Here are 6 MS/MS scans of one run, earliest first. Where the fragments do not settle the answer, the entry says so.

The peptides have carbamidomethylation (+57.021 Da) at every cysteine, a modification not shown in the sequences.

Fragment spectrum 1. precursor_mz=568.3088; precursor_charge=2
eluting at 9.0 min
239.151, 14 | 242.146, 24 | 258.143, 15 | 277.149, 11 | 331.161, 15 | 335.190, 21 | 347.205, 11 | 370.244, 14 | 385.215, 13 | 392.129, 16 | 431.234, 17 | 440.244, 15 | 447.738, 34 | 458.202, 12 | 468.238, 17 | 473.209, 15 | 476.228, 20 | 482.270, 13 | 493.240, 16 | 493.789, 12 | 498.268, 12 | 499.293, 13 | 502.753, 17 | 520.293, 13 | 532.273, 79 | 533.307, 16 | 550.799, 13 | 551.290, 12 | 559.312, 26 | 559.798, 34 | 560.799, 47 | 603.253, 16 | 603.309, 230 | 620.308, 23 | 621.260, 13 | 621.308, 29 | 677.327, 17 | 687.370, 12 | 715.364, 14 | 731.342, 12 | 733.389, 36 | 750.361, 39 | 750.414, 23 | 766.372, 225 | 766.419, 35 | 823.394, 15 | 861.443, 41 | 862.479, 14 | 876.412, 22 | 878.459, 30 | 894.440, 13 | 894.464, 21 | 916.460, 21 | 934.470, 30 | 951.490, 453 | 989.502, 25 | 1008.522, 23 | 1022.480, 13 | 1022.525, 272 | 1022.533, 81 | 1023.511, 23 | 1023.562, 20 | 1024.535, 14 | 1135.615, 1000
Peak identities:
y4: 532.273
y5: 603.309
y6: 766.372
y7: 894.464
y7^2+: 447.738
y8: 951.490
y9: 1022.525
b3: 242.146
b4: 370.244
b5: 533.307
b7: 733.389
b8: 861.443
b9: 989.502
y2-NH3: 258.143
y8-NH3: 934.470
parent-NH3^2+: 559.798
parent: 1135.615
Ranked matches:
* IAGKYAEQQK (prob. 0.99)
Mods: none
Elemental formula: C50H82N14O16
Intensity explained: 74%
Bonds covered: 9 of 9

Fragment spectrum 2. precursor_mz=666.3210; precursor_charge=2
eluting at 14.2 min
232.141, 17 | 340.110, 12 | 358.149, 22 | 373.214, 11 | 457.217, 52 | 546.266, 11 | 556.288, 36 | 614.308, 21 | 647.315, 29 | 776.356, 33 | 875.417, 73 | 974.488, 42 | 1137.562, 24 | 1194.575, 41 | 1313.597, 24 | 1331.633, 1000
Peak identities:
y2: 232.141
y5: 546.266
y6: 647.315
y7: 776.356
y8: 875.417
y9: 974.488
y10: 1137.562
y11: 1194.575
b3: 358.149
b4: 457.217
b5: 556.288
parent: 1331.633
Ranked matches:
* HGYVVETAQDGR (prob. 0.99)
Mods: none
Elemental formula: C56H86N18O20
Intensity explained: 95%
Bonds covered: 8 of 11

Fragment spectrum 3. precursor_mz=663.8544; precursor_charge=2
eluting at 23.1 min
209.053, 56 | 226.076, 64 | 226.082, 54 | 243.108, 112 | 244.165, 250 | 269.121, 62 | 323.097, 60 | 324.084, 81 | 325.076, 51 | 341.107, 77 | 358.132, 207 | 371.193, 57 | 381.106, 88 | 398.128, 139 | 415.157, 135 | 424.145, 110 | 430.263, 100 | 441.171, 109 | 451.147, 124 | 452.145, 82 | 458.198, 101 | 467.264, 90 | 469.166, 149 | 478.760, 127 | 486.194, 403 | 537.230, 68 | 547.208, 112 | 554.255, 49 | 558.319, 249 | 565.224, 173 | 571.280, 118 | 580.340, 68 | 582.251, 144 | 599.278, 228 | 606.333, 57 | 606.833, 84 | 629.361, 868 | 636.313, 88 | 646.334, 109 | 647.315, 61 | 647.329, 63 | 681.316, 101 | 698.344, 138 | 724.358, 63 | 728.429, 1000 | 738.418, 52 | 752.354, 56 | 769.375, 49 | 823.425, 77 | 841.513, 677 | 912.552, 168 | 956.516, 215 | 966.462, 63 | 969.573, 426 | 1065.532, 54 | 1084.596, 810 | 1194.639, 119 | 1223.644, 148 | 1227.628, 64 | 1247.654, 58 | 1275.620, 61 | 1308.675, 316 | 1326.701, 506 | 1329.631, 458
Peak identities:
y9: 956.516
y9^2+: 478.760
y12: 1227.628
b4: 371.193
parent: 1326.701
Ranked matches:
* VAAEPSQDAALVR (prob. 0.60)

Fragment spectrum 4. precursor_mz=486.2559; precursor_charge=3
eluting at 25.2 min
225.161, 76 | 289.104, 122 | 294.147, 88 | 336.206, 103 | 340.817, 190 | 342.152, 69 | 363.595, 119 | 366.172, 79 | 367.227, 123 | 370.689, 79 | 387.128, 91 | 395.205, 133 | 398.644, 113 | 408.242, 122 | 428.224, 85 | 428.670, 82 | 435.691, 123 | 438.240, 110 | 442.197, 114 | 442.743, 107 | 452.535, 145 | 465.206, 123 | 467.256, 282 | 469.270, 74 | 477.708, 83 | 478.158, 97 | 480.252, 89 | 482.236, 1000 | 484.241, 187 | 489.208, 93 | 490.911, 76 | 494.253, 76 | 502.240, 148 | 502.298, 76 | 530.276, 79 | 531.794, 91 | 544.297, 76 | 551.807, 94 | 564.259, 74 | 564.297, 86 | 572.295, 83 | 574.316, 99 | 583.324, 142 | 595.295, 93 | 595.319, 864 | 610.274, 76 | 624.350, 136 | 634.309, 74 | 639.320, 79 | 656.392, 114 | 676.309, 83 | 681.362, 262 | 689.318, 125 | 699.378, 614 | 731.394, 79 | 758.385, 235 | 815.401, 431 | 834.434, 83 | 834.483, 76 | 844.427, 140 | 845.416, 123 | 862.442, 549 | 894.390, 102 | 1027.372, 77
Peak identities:
y3: 395.205
y4: 482.236
y5: 595.319
y6: 758.385
y7: 815.401
b8: 699.378
b9: 862.442
y4-NH3: 465.206
y6-H2O^2+: 370.689
b5-NH3: 467.256
b7-H2O: 624.350
b8-H2O: 681.362
b9-H2O: 844.427
b9-NH3: 845.416
parent-H2O^3+: 480.252
Ranked matches:
* KAGLNTGGYLSGYR (prob. 0.90)
Mods: none
Elemental formula: C64H101N19O20
Intensity explained: 51%
Bonds covered: 5 of 13

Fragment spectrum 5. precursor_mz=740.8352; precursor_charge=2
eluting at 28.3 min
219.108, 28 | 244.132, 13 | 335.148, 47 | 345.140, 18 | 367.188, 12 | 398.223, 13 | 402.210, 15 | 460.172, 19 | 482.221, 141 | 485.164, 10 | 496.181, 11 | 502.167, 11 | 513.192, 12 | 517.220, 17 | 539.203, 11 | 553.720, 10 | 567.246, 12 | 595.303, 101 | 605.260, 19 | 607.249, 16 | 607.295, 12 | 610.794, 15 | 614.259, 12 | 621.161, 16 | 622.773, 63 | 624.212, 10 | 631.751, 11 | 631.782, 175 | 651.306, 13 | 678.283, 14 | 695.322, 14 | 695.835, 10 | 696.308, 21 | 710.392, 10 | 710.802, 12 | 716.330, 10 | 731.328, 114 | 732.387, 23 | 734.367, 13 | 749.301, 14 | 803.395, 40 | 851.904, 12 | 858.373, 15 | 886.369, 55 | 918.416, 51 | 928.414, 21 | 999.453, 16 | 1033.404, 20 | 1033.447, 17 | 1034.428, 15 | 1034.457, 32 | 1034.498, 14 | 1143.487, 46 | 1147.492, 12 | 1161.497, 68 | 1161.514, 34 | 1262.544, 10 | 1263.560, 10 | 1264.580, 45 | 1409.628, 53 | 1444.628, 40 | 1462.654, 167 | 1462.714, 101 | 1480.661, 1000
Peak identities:
y2: 335.148
y3: 482.221
y4: 595.303
y6: 803.395
y6^2+: 402.210
y7: 918.416
y8: 1033.447
y8^2+: 517.220
y9: 1161.514
y10: 1262.544
y10^2+: 631.782
y11: 1409.628
b6: 678.283
b7: 749.301
b8: 886.369
b9: 999.453
y9-H2O: 1143.487
y10-H2O^2+: 622.773
y11-H2O^2+: 696.308
a8: 858.373
parent: 1480.661
int(TQD): 345.140
Ranked matches:
* AFTQDDAHIFCR (prob. 0.99)
Mods: only the fixed ones
Elemental formula: C64H93N19O20S
Intensity explained: 65%
Bonds covered: 10 of 11

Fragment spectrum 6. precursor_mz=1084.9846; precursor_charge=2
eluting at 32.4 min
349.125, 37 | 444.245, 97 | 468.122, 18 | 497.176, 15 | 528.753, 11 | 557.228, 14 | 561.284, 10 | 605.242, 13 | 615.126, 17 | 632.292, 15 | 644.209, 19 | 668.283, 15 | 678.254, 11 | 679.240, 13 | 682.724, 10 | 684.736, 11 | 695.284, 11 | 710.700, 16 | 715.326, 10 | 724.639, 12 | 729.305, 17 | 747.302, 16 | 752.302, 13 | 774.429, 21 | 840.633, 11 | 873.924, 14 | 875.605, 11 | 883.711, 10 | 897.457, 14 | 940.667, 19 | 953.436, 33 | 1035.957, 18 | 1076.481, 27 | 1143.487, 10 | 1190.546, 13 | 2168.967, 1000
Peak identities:
y4: 444.245
y10: 1190.546
b6: 695.284
b7: 752.302
b6-NH3: 678.254
parent-NH3^2+: 1076.481
parent: 2168.967
Ranked matches:
* TYCGNVGVQYMHISDPAEK (prob. 0.60)

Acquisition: Material from Caulobacter vibrioides NA1000 was analysed. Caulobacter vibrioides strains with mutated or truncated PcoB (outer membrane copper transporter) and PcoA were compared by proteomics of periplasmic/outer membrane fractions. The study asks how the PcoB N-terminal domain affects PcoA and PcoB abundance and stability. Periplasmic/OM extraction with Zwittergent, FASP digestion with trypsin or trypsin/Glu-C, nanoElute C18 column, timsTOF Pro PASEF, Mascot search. Experimental condition: strain: NA1000; medium: PYE. Peptides were generated by digestion with trypsin. The mass spectrometer used for acquisition was timsTOF Pro.